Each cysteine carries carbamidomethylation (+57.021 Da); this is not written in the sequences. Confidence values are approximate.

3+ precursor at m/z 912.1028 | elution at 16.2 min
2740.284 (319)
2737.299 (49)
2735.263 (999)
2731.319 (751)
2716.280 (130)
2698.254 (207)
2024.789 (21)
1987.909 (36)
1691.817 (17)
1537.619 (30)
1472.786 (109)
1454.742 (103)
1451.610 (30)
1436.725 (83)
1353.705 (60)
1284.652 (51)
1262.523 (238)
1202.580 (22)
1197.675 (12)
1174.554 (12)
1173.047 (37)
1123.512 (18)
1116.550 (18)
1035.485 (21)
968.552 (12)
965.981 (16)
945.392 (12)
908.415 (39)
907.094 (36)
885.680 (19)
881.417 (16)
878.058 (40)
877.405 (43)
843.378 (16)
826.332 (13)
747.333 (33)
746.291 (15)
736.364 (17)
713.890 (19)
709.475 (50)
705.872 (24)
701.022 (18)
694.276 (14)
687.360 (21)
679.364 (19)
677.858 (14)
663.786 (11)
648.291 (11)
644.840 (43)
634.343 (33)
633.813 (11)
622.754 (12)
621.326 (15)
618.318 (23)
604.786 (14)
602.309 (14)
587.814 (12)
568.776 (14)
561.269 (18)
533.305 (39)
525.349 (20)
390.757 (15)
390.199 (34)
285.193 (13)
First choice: RLAALALASSENSSTPEECEEVNEK - 0.90
Modified residues: only the fixed ones
Molecular formula: C111H184N32O46S
Calculated monoisotopic mass: 2733.2763 Da
Explained intensity: 21%
Precursor neutral mass: 2733.287 Da
Fragment ions:
1262.523 y10
1472.786 b15
1454.742 b15-H2O
1353.705 b14-H2O
709.475 b7
533.305 b11-H2O²⁺
1173.047 b22²⁺
1987.909 b19
390.199 y3
634.343 b13-NH3²⁺
1537.619 y13
618.318 y5
525.349 b5
1123.512 b21²⁺
390.757 b8²⁺
677.858 b14-NH3²⁺
826.332 y14²⁺
1197.675 b12
622.754 y10-H2O²⁺

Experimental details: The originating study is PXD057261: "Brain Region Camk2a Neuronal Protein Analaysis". The sample comes from Mus musculus. The sample: extract: BONCAT-labelled protein enrichment (DBCO beads). Digestion was done with trypsin. Instrument of acquisition: timsTOF Pro.